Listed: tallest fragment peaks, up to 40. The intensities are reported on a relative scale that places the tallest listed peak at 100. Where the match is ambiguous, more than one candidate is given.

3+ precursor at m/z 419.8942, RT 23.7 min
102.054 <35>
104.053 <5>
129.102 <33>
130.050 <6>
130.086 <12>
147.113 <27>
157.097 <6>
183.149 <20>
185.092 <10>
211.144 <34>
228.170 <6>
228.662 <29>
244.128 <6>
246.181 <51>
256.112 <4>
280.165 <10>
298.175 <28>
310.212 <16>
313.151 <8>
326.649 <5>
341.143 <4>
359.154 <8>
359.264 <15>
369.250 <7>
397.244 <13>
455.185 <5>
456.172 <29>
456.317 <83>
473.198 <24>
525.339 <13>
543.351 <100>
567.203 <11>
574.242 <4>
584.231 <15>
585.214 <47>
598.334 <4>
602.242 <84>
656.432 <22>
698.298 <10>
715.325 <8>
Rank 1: KDDNELSPIVK - high, 99%
Mods: none; Chemical formula: C54H92N14O20; Matched intensity: 94%; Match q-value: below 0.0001; Taxon: Sordaria macrospora
Fragment matches: [(102.054, "imm. E"), (129.102, "y1-H2O"), (130.086, "y1-NH3"), (147.113, "y1"), (157.097, "int SP-CO"), (183.149, "int PI-CO"), (185.092, "int SP"), (211.144, "int PI"), (228.170, "y2-H2O"), (228.662, "y4 2+"), (244.128, "b2"), (246.181, "y2"), (280.165, "int LSP-H2O"), (298.175, "int LSP"), (310.212, "int PIV"), (341.143, "b3-H2O"), (359.154, "b3"), (359.264, "y3"), (397.244, "int SPIV"), (455.185, "b4-H2O"), (456.172, "b4-NH3"), (456.317, "y4"), (473.198, "b4"), (525.339, "y5-H2O"), (543.351, "y5"), (574.242, "a5"), (584.231, "b5-H2O"), (585.214, "b5-NH3"), (602.242, "b5"), (656.432, "y6"), (698.298, "b6-NH3"), (715.325, "b6")]

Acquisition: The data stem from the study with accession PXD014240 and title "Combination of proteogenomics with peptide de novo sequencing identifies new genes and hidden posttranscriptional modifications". The sample comes from Sordaria macrospora. Conditions of this sample: strain: R19027 (wild type); genotype: wild type; genome: PRJNA391581; material: mycelium; time: 7 days; medium: BMM liquid medium; method: trypsin digestion, pH 8. The peptides result from digestion with trypsin.